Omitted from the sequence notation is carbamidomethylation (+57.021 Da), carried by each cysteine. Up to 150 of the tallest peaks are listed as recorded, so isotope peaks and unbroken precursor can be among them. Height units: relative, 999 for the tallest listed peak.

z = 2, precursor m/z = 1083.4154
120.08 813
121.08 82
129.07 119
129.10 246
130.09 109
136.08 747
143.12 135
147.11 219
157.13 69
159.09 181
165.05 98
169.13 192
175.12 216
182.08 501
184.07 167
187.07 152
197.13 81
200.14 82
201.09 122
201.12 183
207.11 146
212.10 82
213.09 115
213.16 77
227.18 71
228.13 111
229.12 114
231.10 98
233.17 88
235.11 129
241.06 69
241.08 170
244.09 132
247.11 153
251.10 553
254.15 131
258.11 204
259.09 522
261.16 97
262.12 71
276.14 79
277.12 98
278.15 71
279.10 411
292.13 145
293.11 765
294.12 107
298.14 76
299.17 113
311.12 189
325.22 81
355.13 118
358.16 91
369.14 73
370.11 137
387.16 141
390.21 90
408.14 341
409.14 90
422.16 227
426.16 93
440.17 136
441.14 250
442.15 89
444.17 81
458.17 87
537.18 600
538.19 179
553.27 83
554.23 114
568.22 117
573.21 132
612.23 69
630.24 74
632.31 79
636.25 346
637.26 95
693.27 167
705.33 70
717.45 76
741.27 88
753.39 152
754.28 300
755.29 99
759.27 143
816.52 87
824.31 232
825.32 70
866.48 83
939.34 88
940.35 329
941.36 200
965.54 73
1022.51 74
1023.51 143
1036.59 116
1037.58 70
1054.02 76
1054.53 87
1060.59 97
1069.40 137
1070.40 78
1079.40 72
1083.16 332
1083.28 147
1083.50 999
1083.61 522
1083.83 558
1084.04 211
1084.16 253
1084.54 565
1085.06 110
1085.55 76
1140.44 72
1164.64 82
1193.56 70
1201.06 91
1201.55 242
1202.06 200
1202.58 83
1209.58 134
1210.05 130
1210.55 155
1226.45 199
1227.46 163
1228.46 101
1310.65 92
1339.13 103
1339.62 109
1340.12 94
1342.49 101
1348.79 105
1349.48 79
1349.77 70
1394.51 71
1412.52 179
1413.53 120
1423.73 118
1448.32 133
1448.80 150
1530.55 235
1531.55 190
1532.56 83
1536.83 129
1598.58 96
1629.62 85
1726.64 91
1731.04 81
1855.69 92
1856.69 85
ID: DYEEVGMDSAEGEGEGAEEY
Match probability: 99%
Runners-up: none
Calculated monoisotopic mass: 2164.7903 Da
Mass error: +12.0 ppm
Share of listed intensity explained: 44%
Bond coverage: 15 of 19
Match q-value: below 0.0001
Residues whose order the peaks leave open: D1-Y2, G12-E13, G14-E15, G16-A17
Peak identities:
- y1 +Y, 182.08
- y2 +E, 311.12
- y3 +E, 440.17
- y5 +GA, 568.22
- y7 +GE, 754.28
- y9 +GE, 940.35
- y10 +E, 1069.40
- y11 +A, 1140.44
- y13 +DS, 1342.49
- y15 +GM, 1530.55
- y16 +V, 1629.62
- b2 +DY, 279.10
- b3 +E, 408.14
- b4 +E, 537.18
- b5 +V, 636.25
- b6 +G, 693.27
- b7 +M, 824.31
- b8 +D, 939.34
- b11 +SAE, 1226.45
- b13 +GE, 1412.52
- b15 +GE, 1598.58
- b17 +GA, 1726.64
- b18 +E, 1855.69
- y2-H2O, 293.11
- y3-H2O, 422.16
- b10-H2O, 1079.40
- b13-H2O, 1394.51
- a2, 251.10
- int GA, 129.07
- int EG, 187.07
- int AE, 201.09
- int EV-CO, 201.12
- int EV, 229.12
- int EE-CO, 231.10
- int EE-H2O, 241.08
- int GEG, 244.09
- int AEG, 258.11
- int EE, 259.09
- int EEV, 358.16
- imm. Y, 136.08
- y2-H2O M+1, 294.12
- b3 M+1, 409.14
- b4 M+1, 538.19
- b5 M+1, 637.26
- y7 M+1, 755.29
- b7 M+1, 825.32
- y9 M+1, 941.36
- y10 M+1, 1070.40
- b11 M+1, 1227.46
- b11 M+2, 1228.46
- b13 M+1, 1413.53
- y15 M+1, 1531.55
- y15 M+2, 1532.56
- b18 M+1, 1856.69

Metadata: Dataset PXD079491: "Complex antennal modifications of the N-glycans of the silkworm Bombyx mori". Species sampled: Bombyx mori. Conditions of this sample: extract: HILIC glycopeptide enrichment, trypsin in-solution digest. Enzyme used for proteolysis: trypsin. Data were collected with HCD fragmentation on Q Exactive HF.